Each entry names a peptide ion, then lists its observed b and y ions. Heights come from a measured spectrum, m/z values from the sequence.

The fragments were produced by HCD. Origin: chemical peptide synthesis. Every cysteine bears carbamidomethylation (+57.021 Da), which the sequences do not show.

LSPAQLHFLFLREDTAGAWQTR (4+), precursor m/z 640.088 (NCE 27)
175.119 / 2 y1
201.123 / 14 b2
295.656 / 2 y4^2
359.685 / 1 y6^2
404.225 / 5 y3
590.305 / 56 y4
649.999 / 2 y16^3
661.342 / 3 y5
702.355 / 3 y12^2
718.363 / 3 y6
730.380 / 4 y18^3
754.059 / 12 y19^3
775.889 / 9 y13^2
786.410 / 100 y20^3
789.400 / 2 y7
815.421 / 22 y21^3
832.431 / 7 y14^2
884.973 / 4 b15^2
890.448 / 3 y8
894.483 / 1 b8
905.965 / 7 y15^2
949.002 / 1 b17^2
974.495 / 11 y16^2
1031.037 / 3 y17^2

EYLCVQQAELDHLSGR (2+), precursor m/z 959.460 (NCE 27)
175.119 / 7 y1
232.140 / 22 y2
293.113 / 52 b2
319.172 / 61 y3
406.197 / 26 b3
432.257 / 27 y4
566.228 / 30 b4
569.315 / 63 y5
627.315 / 8 y11^2
665.296 / 22 b5
676.849 / 18 y12^2
684.342 / 44 y6
756.865 / 54 y13^2
793.355 / 11 b6
797.426 / 40 y7
813.407 / 69 y14^2
894.939 / 10 y15^2
921.413 / 12 b7
926.469 / 57 y8
992.451 / 11 b8
997.506 / 84 y9
1121.493 / 9 b9
1125.565 / 64 y10
1253.623 / 100 y11
1352.692 / 48 y12
1486.663 / 11 b12
1512.722 / 26 y13
1599.747 / 12 b13
1625.806 / 4 y14
1686.779 / 4 b14

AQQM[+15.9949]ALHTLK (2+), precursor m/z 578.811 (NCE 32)
147.113 / 33 y1
200.103 / 100 b2
260.197 / 18 y2
328.162 / 23 b3
361.245 / 38 y3
398.692 / 2 b7^2
415.234 / 2 y7^2
449.216 / 4 b8^2
475.197 / 8 b4
479.263 / 25 y8^2
498.303 / 50 y4
543.292 / 12 y9^2
546.234 / 7 b5
611.388 / 22 y5
659.318 / 5 b6
682.425 / 40 y6
796.377 / 10 b7
829.460 / 41 y7
897.425 / 8 b8
957.519 / 66 y8
1010.509 / 6 b9

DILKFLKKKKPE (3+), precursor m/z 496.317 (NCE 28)
148.060 / 5 y1
229.118 / 20 b2
245.113 / 18 y2
315.203 / 7 y5^2
342.202 / 2 b3
373.208 / 4 y3
379.250 / 3 y6^2
435.792 / 3 y7^2
470.297 / 1 b4
493.823 / 5 b8^2
501.303 / 7 y4
509.326 / 15 y8^2
557.871 / 1 b9^2
573.374 / 33 y9^2
617.366 / 2 b5
621.918 / 6 b10^2
629.398 / 7 y5
629.916 / 100 y10^2
686.458 / 2 y11^2
730.450 / 3 b6
757.493 / 2 y6
858.545 / 1 b7
870.577 / 2 y7
1017.646 / 2 y8

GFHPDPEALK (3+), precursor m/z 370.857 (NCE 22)
147.113 / 35 y1
166.121 / 2 y3^2
205.097 / 2 b2
260.197 / 16 y2
277.622 / 26 b5^2
279.168 / 48 y5^2
326.148 / 6 b6^2
331.234 / 65 y3
342.156 / 31 b3
385.208 / 9 y7^2
390.669 / 4 b7^2
426.188 / 2 b8^2
439.209 / 2 b4
453.738 / 19 y8^2
460.277 / 24 y4
527.272 / 7 y9^2
554.236 / 100 b5
557.329 / 28 y5
651.289 / 24 b6
769.409 / 8 y7
780.331 / 8 b7
851.368 / 2 b8

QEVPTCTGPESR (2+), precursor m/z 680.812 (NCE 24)
258.108 / 32 b2
262.151 / 4 y2
357.177 / 45 b3
488.246 / 4 y4
502.727 / 80 y9^2
545.268 / 9 y5
552.261 / 17 y10^2
646.315 / 7 y6
806.346 / 6 y7
907.394 / 5 y8
1004.447 / 100 y9
1103.515 / 11 y10

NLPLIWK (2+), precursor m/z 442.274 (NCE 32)
147.113 / 12 y1
228.134 / 16 b2
325.187 / 2 b3
328.710 / 43 y5^2
333.192 / 82 y2
446.276 / 33 y3
559.360 / 25 y4
656.413 / 100 y5
769.497 / 1 y6

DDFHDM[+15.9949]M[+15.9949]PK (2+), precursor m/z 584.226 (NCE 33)
147.113 / 27 y1
231.061 / 37 b2
244.166 / 100 y2
391.201 / 15 y3
395.665 / 84 y6^2
469.199 / 57 y7^2
515.188 / 27 b4
526.712 / 23 y8^2
538.236 / 34 y4
630.215 / 58 b5
653.263 / 66 y5
777.251 / 32 b6
790.322 / 37 y6
924.286 / 13 b7

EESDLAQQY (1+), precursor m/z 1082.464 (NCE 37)
182.081 / 100 y1
259.092 / 89 b2
310.140 / 28 y2
346.124 / 23 b3
438.198 / 2 y3
461.151 / 68 b4
574.235 / 19 b5
645.273 / 13 b6
773.331 / 2 b7